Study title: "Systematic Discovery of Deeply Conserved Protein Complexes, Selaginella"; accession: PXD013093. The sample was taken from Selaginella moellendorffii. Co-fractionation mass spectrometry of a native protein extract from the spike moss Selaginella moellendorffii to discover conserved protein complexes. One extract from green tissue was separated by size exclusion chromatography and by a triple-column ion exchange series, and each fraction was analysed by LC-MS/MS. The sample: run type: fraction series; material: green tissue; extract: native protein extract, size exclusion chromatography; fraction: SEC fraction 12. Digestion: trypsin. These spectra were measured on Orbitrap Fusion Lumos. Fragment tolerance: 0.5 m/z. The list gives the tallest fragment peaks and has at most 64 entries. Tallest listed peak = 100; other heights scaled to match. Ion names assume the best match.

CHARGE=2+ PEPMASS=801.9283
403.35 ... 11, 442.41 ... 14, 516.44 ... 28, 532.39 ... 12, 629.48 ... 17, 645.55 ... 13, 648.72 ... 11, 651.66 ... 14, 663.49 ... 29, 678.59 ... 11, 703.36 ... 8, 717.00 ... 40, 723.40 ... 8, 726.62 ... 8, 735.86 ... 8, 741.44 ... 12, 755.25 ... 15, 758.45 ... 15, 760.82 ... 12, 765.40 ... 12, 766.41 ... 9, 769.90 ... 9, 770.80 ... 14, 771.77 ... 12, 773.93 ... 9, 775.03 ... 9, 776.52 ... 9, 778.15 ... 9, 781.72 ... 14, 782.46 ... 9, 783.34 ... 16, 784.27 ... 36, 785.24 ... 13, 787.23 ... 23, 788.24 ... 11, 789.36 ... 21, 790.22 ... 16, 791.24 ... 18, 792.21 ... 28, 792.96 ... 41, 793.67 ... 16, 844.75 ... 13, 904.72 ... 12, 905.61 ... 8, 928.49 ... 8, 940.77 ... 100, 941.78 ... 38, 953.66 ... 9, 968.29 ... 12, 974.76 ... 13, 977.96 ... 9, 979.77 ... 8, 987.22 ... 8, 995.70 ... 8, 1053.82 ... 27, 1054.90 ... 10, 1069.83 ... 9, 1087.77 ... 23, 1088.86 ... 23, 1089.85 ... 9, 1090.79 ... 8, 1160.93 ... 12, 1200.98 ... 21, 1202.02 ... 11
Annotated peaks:
ion	m/z
y4	516.44
y5	629.48
y8	940.77
y9	1053.82
y11 2+	651.66
b6	663.49
b9	974.76
b10	1087.77
b5-H2O	532.39
b6-H2O	645.55
y3 or b4	403.35
parent-H2O 2+	792.96
y8 13C	941.78
y9 13C	1054.90
Best candidate: SDVTM[Oxidation]LPTLIINNR - secure
Elemental formula: C68H119N19O23S
Mass error: -1.6 ppm
Explained intensity: 36%
Bond coverage: 5 of 13
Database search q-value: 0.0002
Protein: EGF-like calcium-binding domain-containing protein (SELMODRAFT_269926, D8TA02)
Species: Selaginella moellendorffii
Observed mass: 1601.842 Da